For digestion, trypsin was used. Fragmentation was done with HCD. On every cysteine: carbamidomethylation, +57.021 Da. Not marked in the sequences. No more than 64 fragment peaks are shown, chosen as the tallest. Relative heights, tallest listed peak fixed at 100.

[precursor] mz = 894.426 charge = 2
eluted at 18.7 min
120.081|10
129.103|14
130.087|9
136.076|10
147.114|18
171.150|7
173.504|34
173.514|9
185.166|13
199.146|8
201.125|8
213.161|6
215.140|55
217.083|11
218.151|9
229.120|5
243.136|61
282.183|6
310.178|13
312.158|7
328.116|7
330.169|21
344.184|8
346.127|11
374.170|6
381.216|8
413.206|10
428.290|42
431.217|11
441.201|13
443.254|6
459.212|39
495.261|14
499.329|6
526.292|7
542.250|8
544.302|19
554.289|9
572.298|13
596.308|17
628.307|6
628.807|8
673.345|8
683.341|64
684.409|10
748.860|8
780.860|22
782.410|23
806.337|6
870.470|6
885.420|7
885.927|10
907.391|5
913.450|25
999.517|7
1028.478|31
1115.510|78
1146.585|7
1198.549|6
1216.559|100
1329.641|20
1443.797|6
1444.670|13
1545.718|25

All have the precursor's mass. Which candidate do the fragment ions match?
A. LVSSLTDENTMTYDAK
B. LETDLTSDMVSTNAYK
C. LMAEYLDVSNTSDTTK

LETDLTSDMVSTNAYK, listed as B.

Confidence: confident
Ions assigned:
mz,ion
147.114,y1
310.178,y2
381.216,y3
495.261,y4
596.308,y5
683.341,y6
782.410,y7
913.450,y8
1028.478,y9
1115.510,y10
1216.559,y11
1329.641,y12
1444.670,y13
1545.718,y14
243.136,b2
344.184,b3
459.212,b4
572.298,b5
673.345,b6
129.103,y1-H2O
130.087,y1-NH3
1198.549,y11-H2O
441.201,b4-H2O
554.289,b5-H2O
215.140,a2
431.217,a4
544.302,a5
885.420,precursor-H2O^2
201.125,internal-DL-CO
217.083,internal-TD
229.120,internal-DL
312.158,internal-TDL-H2O
328.116,internal-ETD-H2O
330.169,internal-TDL
346.127,internal-ETD
374.170,internal-STNA
136.076,Y immonium
885.927,precursor-H2O^2 isotope